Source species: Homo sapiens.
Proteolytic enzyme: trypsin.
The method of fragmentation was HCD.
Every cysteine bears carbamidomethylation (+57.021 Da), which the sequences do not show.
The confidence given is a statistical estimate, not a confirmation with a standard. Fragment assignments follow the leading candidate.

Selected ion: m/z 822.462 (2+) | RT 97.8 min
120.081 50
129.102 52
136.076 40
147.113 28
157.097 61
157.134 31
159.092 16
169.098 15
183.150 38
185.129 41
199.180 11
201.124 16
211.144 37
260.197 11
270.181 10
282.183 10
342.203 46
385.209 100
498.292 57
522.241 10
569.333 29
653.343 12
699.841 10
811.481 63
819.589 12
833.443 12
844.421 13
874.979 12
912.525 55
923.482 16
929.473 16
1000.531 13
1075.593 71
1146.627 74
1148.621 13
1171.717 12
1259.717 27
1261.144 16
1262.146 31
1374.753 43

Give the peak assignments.
  120.081 imm. F
  129.102 a1
  136.076 imm. Y
  147.113 y1
  157.097 b1
  157.134 int LA-CO
  185.129 int LA
  260.197 y2
  270.181 b2
  342.203 int IDL
  385.209 b3
  498.292 b4
  569.333 b5
  811.481 y7
  833.443 b7
  912.525 y8
  1075.593 y9
  1146.627 y10
  1259.717 y11
  1374.753 y12

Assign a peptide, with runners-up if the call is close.
[+43.0058]-LIDLAYTPFHAVLK
Probability: 0.99

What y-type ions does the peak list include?
y1, y2, y7, y8, y9, y10, y11 and y12.